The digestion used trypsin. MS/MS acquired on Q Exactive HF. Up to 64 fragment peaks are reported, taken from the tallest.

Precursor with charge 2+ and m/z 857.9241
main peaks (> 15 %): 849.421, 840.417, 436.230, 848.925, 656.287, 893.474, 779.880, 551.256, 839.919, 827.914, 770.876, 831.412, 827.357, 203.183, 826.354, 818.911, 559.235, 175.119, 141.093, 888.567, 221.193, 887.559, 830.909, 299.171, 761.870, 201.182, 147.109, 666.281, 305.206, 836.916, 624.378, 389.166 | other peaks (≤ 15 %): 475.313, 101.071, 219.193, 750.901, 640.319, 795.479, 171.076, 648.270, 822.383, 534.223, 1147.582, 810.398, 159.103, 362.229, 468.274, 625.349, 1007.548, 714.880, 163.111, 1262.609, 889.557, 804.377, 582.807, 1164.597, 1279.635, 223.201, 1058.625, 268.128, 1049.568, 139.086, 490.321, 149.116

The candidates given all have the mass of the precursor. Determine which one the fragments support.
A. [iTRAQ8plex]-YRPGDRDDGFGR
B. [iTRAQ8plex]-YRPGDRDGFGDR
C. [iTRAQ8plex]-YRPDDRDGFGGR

Select A ([iTRAQ8plex]-YRPGDRDDGFGR).

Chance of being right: 0.90
What each peak is: 175.119 is y1; 436.230 is y4; 551.256 is y5; 666.281 is y6; 822.383 is y7; 468.274 is b1; 624.378 is b2; 893.474 is b5; 1049.568 is b6; 1164.597 is b7; 582.807 is b7²⁺; 1279.635 is b8; 640.319 is b8²⁺; 770.876 is b11²⁺; 534.223 is y5-NH3; 648.270 is y6-H2O; 804.377 is y7-H2O; 1147.582 is b7-NH3; 1262.609 is b8-NH3; 761.870 is b11-H2O²⁺; 848.925 is parent-H2O²⁺; 849.421 is parent-NH3²⁺